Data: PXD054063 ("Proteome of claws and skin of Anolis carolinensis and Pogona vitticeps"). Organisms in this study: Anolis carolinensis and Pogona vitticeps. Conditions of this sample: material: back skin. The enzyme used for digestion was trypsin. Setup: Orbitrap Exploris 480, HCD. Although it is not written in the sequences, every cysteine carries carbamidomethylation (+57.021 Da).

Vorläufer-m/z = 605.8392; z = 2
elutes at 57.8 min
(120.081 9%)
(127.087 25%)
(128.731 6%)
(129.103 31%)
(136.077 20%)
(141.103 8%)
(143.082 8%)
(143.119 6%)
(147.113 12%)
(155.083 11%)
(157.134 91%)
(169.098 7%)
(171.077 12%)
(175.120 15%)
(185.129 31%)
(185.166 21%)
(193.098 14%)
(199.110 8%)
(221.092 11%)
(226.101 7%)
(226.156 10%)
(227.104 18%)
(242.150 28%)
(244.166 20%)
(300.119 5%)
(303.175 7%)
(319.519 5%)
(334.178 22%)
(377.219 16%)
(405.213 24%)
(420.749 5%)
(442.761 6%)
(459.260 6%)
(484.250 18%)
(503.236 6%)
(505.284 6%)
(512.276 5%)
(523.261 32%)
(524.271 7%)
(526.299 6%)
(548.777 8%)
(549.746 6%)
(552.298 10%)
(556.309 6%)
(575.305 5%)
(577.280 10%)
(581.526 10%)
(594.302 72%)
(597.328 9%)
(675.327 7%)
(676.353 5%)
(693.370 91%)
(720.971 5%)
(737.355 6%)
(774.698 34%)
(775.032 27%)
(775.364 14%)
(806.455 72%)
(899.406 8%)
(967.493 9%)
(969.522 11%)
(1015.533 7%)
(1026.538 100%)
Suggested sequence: AIGYLVAGYQR
P(correct): 99%
Calculated monoisotopic mass: 1209.6506 Da
Intensity explained: 60%
Bonds covered: 8 of 10
Measured neutral mass: 1209.664 Da
Order taken from the database: A1-I2, G8-Y9
Matched peaks: 136.077: imm(Y); 157.134: a2; 175.120: y1; 185.129: b2; 193.098: int GY-CO; 221.092: int GY; 242.150: b3; 303.175: y2; 334.178: int IGY; 377.219: a4; 405.213: b4; 523.261: y4; 577.280: y5-NH3; 594.302: y5; 597.328: parent-NH3²⁺; 676.353: y6-NH3; 693.370: y6; 806.455: y7; 969.522: y8; 1026.538: y9